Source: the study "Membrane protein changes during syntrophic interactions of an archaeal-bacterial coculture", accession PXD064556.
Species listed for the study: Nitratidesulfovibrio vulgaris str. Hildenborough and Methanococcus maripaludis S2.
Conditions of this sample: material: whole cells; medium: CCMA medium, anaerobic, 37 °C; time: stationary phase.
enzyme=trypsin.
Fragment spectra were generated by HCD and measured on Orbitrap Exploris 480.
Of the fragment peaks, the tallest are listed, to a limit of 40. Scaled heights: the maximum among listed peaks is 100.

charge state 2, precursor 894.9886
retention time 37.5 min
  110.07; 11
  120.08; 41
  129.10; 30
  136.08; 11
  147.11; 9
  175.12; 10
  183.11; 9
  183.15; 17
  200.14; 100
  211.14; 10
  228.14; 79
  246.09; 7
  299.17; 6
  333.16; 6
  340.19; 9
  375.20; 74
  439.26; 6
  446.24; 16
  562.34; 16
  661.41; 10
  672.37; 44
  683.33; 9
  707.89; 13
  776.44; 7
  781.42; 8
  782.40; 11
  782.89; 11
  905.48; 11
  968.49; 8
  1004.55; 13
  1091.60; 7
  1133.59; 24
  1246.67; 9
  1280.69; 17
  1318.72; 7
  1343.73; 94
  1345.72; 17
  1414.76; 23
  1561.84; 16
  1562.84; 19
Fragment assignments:
- y1 +K, 147.11
- y4 +WTK, 562.34
- y5 +V, 661.41
- y6 +D, 776.44
- y7 +E, 905.48
- y8 +V, 1004.55
- y9 +E, 1133.59
- y10 +I, 1246.67
- y11 +P, 1343.73
- y11^2, 672.37
- y12 +A, 1414.76
- y12^2, 707.89
- y13 +F, 1561.84
- y13^2, 781.42
- b2 +NI, 228.14
- b3 +F, 375.20
- b4 +A, 446.24
- y1-H2O, 129.10
- a2, 200.14
- internal-PI-CO, 183.15
- internal-PI, 211.14
- internal-PIE, 340.19
- internal-PIEV, 439.26
- internal-PIEVED, 683.33
- imm F, 120.08
- y13 M+1, 1562.84
Peptide call: NIFAPIEVEDVWTKK, probability 99%
Modifications: none
Formula: C84H129N19O24
Precursor error: +9.4 ppm
Explained intensity: 84%
Bonds covered: 11 of 14
From protein: Probable transcription termination protein NusA (nusA, Q6LXI5)
Protein positions: 80-94
Observed mass: 1787.963 Da
Residues the ladder does not order: N1-I2, W12-K14